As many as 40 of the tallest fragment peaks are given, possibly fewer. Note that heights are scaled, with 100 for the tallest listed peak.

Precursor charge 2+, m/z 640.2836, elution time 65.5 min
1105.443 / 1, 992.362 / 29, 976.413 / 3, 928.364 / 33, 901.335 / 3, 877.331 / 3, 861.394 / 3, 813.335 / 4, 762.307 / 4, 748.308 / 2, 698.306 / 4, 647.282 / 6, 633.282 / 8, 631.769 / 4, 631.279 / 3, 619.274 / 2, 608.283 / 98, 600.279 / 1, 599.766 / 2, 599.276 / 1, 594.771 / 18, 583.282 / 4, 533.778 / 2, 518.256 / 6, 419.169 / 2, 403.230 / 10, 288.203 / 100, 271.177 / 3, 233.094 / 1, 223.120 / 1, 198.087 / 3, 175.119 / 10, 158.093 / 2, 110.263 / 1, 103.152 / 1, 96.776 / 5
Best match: M[Oxidation]RDLDDDDLR - 0.99
Formula: C49H82N16O22S; Mass error: +1.3 ppm; Bond coverage: 8 of 9; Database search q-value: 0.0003; Precursor neutral mass: 1278.553 Da
Identified fragments:
mz,ion
288.20,y2
608.28,precursor-64^2
928.36,b8-64
992.36,b8
175.12,y1
403.23,y3
633.28,y5
518.26,y4
647.28,b5
698.31,b6-64
631.77,precursor-17^2
813.34,b7-64
762.31,b6
583.28,b5-64
976.41,y8
271.18,y2-17
861.39,y7
631.28,precursor-18^2
877.33,b7
748.31,y6
158.09,y1-17
419.17,b3
1105.44,b9

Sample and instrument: For digestion, trypsin was used. MS2 spectra: HCD, acquired on Q Exactive.